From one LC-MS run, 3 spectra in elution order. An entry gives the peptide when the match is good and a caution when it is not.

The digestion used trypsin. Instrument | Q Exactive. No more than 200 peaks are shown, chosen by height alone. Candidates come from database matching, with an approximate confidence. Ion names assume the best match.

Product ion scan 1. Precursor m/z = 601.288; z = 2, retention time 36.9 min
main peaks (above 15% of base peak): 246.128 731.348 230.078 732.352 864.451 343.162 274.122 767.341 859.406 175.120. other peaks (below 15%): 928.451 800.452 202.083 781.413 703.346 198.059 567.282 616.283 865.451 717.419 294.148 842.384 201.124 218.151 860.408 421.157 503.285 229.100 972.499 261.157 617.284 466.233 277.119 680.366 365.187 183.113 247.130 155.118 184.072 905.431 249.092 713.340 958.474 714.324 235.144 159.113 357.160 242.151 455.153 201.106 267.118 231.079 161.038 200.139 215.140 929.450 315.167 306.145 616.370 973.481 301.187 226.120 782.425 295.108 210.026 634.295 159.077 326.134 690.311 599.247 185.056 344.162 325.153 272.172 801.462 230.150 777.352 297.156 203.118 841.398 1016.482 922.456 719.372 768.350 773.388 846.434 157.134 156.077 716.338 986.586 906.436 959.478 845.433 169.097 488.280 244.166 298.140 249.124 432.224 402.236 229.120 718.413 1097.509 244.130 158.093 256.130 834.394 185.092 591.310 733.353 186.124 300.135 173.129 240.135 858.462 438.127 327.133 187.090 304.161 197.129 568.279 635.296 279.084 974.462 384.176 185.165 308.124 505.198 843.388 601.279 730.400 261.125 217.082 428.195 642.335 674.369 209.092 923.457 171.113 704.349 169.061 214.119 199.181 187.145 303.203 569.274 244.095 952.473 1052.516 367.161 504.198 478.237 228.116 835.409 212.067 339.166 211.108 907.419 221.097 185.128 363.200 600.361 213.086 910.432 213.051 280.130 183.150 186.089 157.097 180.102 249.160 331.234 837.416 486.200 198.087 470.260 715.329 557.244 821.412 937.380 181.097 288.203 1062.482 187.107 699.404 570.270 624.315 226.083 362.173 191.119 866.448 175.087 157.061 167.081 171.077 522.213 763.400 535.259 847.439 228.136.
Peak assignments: 158.09 -> y1-NH3, 175.12 -> y1, 202.08 -> a2, 212.07 -> b2-H2O, 213.05 -> b2-NH3, 230.08 -> b2, 231.08 -> b2 iso1, 304.16 -> y2, 315.17 -> a3, 325.15 -> b3-H2O, 326.13 -> b3-NH3, 343.16 -> b3, 344.16 -> b3 iso1, 428.20 -> QPW(+15.99) internal, 432.22 -> y3, 478.24 -> y7-NH3 2+, 535.26 -> y8-H2O 2+, 616.28 -> y4-H2O, 617.28 -> y4-H2O iso1, 634.30 -> y4, 635.30 -> y4 iso1, 713.34 -> y5-H2O, 714.32 -> y5-NH3, 715.33 -> y5-NH3 iso1, 731.35 -> y5, 732.35 -> y5 iso1, 733.35 -> y5 iso2, 841.40 -> y6-H2O, 842.38 -> y6-NH3, 843.39 -> y6-NH3 iso1, 859.41 -> y6, 860.41 -> y6 iso1, 972.50 -> y7
Potential peptides: {"NDIQPW(+15.99)QER": "likely, 75%"}

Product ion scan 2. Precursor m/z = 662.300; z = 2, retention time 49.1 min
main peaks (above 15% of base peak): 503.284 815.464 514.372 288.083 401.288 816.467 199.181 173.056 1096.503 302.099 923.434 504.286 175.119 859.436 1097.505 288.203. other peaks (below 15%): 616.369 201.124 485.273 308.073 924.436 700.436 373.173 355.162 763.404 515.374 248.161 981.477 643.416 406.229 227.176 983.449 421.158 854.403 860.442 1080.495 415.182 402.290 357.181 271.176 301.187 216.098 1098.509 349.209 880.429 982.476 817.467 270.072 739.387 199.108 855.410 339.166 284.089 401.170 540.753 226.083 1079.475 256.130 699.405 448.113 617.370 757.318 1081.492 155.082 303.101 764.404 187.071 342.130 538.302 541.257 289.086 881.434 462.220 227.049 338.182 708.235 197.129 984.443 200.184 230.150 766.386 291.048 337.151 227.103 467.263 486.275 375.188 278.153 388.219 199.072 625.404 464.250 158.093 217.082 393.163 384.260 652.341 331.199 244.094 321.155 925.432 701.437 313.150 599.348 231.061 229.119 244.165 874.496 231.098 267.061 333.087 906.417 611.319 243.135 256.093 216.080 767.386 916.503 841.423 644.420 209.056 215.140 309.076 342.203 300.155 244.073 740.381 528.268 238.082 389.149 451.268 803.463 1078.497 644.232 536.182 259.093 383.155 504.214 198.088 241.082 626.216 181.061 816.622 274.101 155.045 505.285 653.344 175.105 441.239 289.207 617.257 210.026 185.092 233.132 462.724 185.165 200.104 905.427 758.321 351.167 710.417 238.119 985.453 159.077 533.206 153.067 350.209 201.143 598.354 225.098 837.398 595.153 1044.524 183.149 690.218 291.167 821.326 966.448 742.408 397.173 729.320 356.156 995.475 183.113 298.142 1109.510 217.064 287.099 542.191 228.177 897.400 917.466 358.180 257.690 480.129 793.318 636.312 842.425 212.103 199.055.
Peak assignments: 216.10 -> a2, 226.08 -> b2-H2O, 244.09 -> b2, 244.17 -> y2, 301.19 -> y3, 313.15 -> a3, 464.25 -> y4, 540.75 -> y10 2+, 541.26 -> y10 2+ iso1, 611.32 -> y5, 854.40 -> y8, 855.41 -> y8 iso1, 983.45 -> y9, 984.44 -> y9 iso1, 985.45 -> y9 iso2, 1080.50 -> y10, 1081.49 -> y10 iso1
Potential peptides: {"ENPEDGAFYGPK": "very likely, 90%"}
PTMs: none
Formula: C59H82N14O21
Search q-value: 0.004

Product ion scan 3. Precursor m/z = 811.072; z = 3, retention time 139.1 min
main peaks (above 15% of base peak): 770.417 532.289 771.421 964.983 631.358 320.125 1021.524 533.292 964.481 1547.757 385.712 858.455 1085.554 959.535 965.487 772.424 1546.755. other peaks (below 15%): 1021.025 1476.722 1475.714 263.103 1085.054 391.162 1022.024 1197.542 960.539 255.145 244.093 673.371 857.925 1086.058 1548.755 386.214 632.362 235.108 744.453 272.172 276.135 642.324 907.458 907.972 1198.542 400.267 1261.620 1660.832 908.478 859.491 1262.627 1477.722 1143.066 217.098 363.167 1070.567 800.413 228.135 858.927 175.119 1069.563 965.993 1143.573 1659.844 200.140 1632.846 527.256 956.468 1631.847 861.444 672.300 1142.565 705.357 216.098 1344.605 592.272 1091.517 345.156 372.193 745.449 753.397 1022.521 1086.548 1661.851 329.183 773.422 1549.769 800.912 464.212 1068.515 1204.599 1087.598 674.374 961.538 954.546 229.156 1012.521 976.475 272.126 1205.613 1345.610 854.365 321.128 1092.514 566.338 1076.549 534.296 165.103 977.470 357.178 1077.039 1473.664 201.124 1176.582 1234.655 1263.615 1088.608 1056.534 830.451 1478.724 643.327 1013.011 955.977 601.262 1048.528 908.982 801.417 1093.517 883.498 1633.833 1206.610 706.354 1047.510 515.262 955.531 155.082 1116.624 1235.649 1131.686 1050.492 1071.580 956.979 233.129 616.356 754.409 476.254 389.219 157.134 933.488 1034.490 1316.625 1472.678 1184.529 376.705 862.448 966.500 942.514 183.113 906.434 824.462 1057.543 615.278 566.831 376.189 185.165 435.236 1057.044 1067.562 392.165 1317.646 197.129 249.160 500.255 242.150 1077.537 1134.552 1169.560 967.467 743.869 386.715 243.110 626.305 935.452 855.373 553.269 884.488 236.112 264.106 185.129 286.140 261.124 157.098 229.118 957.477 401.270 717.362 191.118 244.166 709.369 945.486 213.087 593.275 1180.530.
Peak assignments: 175.12 -> y1, 235.11 -> a2, 236.11 -> a2 iso1, 242.15 -> GAI internal, 244.09 -> DGA internal, 255.15 -> y2-NH3, 263.10 -> b2, 264.11 -> b2 iso1, 272.17 -> y2, 320.13 -> b3, 321.13 -> b3 iso1, 329.18 -> TNL internal, 357.18 -> DGAI internal, 363.17 -> a4, 391.16 -> b4, 392.17 -> b4 iso1, 435.24 -> y3, 515.26 -> y4-NH3, 532.29 -> y4, 533.29 -> y4 iso1, 534.30 -> y4 iso2, 601.26 -> b6-NH3, 631.36 -> y5, 632.36 -> y5 iso1, 717.36 -> b7, 743.87 -> y12 2+, 800.41 -> y13 2+, 800.91 -> y13 2+ iso1, 801.42 -> y13 2+ iso2, 857.93 -> y14 2+, 907.46 -> y15 2+, 942.51 -> y8-NH3, 955.98 -> y16-NH3 2+, 959.54 -> y8, 960.54 -> y8 iso1, 961.54 -> y8 iso2, 964.48 -> y16 2+, 964.98 -> y16 2+ iso1, 965.49 -> y16 2+ iso2, 965.99 -> y16 2+ iso3, 1021.03 -> y17 2+, 1021.52 -> y17 2+ iso1, 1022.02 -> y17 2+ iso2, 1022.52 -> y17 2+ iso3, 1056.53 -> y18 2+, 1057.04 -> y18 2+ iso1, 1057.54 -> y18 2+ iso2, 1070.57 -> y9-NH3, 1071.58 -> y9-NH3 iso1, 1076.55 -> y19-NH3 2+, 1085.05 -> y19 2+, 1085.55 -> y19 2+ iso1, 1086.06 -> y19 2+ iso2, 1087.60 -> y9, 1088.61 -> y9 iso1, 1142.57 -> y20 2+, 1143.07 -> y20 2+ iso1, 1143.57 -> y20 2+ iso2, 1197.54 -> b11, 1198.54 -> b11 iso1, 1234.66 -> y10, 1235.65 -> y10 iso1, 1344.61 -> b12, 1345.61 -> b12 iso1, 1472.68 -> b13
Potential peptides: {"FDGAINVDITEFQTNLVPYPR, carrying a sodium ion in place of a proton (+21.982 Da) at an undetermined site": "toss-up, 45%", "FDGALNVDITEFQTNLVPYPR plus a sodium ion in place of a proton (+21.982 Da), site not determined": "toss-up, 45%"}